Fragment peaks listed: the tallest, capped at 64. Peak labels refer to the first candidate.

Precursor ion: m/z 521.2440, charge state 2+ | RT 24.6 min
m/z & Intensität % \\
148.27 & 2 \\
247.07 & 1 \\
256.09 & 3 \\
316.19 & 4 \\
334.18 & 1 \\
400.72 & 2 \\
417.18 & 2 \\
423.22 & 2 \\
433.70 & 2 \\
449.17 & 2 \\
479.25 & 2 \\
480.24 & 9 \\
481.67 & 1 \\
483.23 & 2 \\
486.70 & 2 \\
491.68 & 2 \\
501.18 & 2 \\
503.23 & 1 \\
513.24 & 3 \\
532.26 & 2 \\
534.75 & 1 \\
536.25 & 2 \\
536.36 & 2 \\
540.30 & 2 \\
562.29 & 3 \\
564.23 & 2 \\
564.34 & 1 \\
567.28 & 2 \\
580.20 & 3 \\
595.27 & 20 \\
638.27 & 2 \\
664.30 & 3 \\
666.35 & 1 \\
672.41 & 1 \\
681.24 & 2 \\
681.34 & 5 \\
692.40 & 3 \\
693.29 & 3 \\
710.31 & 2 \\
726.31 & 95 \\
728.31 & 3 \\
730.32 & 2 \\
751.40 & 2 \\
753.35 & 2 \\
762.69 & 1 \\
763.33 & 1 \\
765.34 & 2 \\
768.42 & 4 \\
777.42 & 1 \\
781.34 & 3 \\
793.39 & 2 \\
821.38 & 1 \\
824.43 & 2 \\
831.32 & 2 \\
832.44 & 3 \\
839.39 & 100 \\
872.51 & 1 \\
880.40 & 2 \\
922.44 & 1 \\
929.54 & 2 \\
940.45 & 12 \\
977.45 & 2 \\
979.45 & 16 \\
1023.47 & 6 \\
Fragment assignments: 247.07 (internal MD), 316.19 (b3), 417.18 (internal IMDG), 423.22 (y3), 449.17 (internal DGFE), 480.24 (y4), 595.27 (y5), 726.31 (y6), 821.38 (y7-H2O), 839.39 (y7), 922.44 (y8-H2O), 940.45 (y8)
ID: TTIMDGFEK
Conf.: 99%
PTMs: none
Theoretical neutral mass: 1040.4848 Da
Error: -10.9 ppm
Bond coverage: 6 of 8
From protein: Uncharacterized protein (PDIGIT_LOCUS13744, A0A9W4XQI3)
Observed mass: 1040.473 Da
Peptide ends: one end was not made by the enzyme
Order not fixed by the main ion series: F7-K9

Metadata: Origin (species): Periconia digitata. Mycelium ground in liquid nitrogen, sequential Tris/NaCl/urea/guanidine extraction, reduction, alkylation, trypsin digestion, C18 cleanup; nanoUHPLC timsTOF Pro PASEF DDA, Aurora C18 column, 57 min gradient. The sample: strain: Y3 (CNCM I-4278); material: mycelium. Digestion was done with trypsin. Instrument = timsTOF Pro.